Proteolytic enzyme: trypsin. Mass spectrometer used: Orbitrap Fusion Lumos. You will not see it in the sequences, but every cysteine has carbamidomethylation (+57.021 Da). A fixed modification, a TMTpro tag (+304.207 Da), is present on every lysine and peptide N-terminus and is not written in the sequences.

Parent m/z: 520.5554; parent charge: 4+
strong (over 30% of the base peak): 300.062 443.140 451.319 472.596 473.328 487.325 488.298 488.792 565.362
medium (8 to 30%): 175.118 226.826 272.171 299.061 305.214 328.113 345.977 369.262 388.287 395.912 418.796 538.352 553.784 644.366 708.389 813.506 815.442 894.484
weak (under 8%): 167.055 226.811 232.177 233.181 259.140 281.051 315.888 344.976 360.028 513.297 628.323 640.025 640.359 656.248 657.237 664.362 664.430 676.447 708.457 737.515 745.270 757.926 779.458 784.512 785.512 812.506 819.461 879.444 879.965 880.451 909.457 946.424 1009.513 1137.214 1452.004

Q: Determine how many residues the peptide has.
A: Number of residues: 10.

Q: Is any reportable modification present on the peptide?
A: Yes, as follows: deamidation on N5.

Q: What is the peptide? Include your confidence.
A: KVHPN(deam)DDVNK
Estimated probability: 99%

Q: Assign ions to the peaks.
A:
* 305.214 = whole tag
* 328.113 = PN(deam)D internal
* 369.262 = b1^2
* 395.912 = b5^3
* 418.796 = b2^2
* 443.140 = PN(deam)DD internal
* 451.319 = y1
* 472.596 = b7^3
* 487.325 = b3^2
* 553.784 = y7^2
* 565.362 = y2
* 656.248 = PN(deam)DDVN internal
* 664.430 = y3
* 708.389 = b7^2
* 737.515 = b1
* 757.926 = b8^2
* 779.458 = y4
* 894.484 = y5
* 1009.513 = y6

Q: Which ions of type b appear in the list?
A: b1, b2, b3, b5, b7 and b8.